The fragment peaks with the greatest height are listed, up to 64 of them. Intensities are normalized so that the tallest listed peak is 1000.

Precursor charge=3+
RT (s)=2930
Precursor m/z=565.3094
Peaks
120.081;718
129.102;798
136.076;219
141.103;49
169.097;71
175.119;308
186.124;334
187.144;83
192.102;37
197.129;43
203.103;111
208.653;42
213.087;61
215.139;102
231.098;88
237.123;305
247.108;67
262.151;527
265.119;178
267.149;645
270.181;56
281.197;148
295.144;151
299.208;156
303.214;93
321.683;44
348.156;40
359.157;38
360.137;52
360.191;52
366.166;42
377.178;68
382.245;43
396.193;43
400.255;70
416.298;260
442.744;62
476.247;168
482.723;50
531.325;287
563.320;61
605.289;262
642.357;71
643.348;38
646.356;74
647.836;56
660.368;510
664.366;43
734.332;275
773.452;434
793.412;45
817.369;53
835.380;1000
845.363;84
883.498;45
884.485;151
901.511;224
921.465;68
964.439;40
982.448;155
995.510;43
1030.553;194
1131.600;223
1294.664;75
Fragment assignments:
- 175.119: y1 +R
- 303.214: y2 +K
- 416.298: y3 +L
- 208.653: y3++
- 531.325: y4 +D
- 660.368: y5 +E
- 773.452: y6 +L
- 901.511: y7 +Q
- 1030.553: y8 +Q[+0.9840]
- 1131.600: y9 +T
- 1294.664: y10 +Y
- 647.836: y10++
- 186.124: b2 +GK
- 299.208: b3 +L
- 400.255: b4 +T
- 563.320: b5 +Y
- 664.366: b6 +T
- 793.412: b7 +Q[+0.9840]
- 921.465: b8 +Q
- 642.357: y5-H2O
- 643.348: y5-NH3
- 321.683: y5-H2O++
- 883.498: y7-H2O
- 884.485: y7-NH3
- 442.744: y7-NH3++
- 169.097: b2-NH3
- 281.197: b3-H2O
- 141.103: b3-H2O++
- 382.245: b4-H2O
- 646.356: b6-H2O
- 187.144: int(LT-CO)
- 197.129: int(LT-H2O)
- 203.103: int(TQ[+0.9840]-CO)
- 213.087: int(TQ[+0.9840]-H2O)
- 215.139: int(LT)
- 231.098: int(TQ[+0.9840])
- 237.123: int(TY-CO)
- 247.108: int(TY-H2O)
- 265.119: int(TY)
- 348.156: int(TYT-H2O)
- 359.157: int(TQ[+0.9840]Q)
- 366.166: int(TYT)
- 136.076: Y immonium
Putative IDs:
#1 GKLTYTQ[+0.9840]QLEDLKR (prob. 99%)
Modifications: deamidation on Q7; Formula: C74H124N20O25; Error: +1.0 ppm; Intensity explained: 52%; Backbone bonds with an ion: 12 of 13; Protein: Myosin-7 (MYH7, P12883); Organism: Homo sapiens; Precursor neutral mass: 1692.906 Da; Residues the ladder does not order: G1-K2

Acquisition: Taxonomy: Homo sapiens. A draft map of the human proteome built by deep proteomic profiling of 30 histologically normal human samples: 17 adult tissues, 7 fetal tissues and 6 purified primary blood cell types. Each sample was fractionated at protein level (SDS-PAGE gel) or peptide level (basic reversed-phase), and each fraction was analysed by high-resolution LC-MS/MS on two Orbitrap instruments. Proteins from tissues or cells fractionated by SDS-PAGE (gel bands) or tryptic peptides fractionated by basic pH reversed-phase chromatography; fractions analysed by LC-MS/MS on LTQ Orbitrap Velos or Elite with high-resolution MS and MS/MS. Digestion: trypsin. Fragmentation by HCD.